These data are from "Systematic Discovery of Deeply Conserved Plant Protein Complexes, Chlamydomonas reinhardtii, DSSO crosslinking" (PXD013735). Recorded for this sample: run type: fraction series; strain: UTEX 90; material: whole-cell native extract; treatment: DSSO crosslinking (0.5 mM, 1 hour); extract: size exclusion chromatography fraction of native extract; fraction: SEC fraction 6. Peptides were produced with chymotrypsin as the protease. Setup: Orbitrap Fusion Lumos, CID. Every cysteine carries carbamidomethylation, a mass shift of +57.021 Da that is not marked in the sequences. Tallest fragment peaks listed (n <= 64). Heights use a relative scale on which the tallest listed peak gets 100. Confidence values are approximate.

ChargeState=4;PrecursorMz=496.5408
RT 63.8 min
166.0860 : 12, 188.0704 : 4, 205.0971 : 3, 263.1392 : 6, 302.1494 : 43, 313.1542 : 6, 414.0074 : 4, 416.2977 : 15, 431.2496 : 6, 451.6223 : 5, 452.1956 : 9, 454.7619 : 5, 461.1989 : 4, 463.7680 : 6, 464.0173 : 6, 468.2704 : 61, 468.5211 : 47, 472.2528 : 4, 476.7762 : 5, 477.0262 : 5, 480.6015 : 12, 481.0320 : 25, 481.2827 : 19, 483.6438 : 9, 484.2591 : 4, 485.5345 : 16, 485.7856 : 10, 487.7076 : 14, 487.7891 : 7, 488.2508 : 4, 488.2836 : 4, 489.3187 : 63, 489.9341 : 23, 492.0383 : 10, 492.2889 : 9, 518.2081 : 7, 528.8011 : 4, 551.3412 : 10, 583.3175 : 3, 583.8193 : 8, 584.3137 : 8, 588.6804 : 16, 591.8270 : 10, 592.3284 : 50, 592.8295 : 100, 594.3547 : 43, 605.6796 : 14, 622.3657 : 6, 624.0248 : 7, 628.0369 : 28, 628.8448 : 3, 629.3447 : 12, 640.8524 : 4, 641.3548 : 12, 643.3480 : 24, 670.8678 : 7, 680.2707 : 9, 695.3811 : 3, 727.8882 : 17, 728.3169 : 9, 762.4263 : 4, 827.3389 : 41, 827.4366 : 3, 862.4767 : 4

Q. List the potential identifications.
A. TTEADLRRVVAQNIKRL
Match probability: 99%

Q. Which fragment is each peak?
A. y3+ at 416.30, y11+++ at 451.62, b8++ at 472.25, y12+++ at 489.32, parent-H2O++++ at 492.04, parent-NH3++++ at 492.29, b5+ at 518.21, y14+++ at 551.34, y15+++ at 594.35, y16+++ at 628.04, b12++ at 670.87, b13++ at 727.89

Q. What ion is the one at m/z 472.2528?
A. The m/z 472.2528 peak is b8++, meaning the first 8 residues (TTEADLRR), charge 2+.

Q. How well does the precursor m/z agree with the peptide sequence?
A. m/z (calc) = 496.5419; error = -2.2 ppm.